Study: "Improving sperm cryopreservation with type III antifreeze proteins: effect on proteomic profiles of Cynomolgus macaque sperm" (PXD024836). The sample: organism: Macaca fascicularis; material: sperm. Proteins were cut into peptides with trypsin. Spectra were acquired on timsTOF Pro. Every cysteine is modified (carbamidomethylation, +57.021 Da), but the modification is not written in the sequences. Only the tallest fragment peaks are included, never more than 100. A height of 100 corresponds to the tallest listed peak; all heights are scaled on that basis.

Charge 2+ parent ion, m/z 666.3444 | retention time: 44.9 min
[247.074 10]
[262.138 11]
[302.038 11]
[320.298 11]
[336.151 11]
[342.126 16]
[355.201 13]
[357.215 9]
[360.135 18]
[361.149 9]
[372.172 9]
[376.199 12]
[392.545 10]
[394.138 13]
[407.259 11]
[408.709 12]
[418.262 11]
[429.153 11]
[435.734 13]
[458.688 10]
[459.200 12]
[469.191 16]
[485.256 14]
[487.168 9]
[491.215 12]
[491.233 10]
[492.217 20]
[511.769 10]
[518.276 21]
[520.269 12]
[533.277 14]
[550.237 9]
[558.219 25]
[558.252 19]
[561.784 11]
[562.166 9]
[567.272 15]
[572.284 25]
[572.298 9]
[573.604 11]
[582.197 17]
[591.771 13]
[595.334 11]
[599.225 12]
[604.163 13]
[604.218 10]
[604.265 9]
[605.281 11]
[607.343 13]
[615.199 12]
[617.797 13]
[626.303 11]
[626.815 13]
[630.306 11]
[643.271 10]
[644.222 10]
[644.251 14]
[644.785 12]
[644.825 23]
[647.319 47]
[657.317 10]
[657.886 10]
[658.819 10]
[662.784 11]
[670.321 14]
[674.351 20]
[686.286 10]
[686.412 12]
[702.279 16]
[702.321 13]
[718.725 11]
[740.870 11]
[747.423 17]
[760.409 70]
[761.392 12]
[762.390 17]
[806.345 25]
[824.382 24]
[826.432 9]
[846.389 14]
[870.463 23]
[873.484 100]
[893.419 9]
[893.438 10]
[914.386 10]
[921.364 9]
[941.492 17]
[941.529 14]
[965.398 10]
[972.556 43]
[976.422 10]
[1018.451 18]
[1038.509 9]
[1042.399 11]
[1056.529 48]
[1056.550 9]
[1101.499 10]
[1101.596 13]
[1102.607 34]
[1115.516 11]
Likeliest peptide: TEEVLLEEIEK
Posterior probability: 0.99
Modified residues: none
Error: -9.4 ppm
Order taken from the database: T1-E2, E8-I9, E10-K11
Fragment assignments: y4 = 518.276, y5 = 647.319, y6 = 760.409, y7 = 873.484, y8 = 972.556, y9 = 1101.596, b3 = 360.135, b4 = 459.200, b5 = 572.298, b9 = 1056.550, y5-NH3 = 630.306, b3-H2O = 342.126, b9-H2O = 1038.509, internal-LEE = 372.172, internal-LLEE = 485.256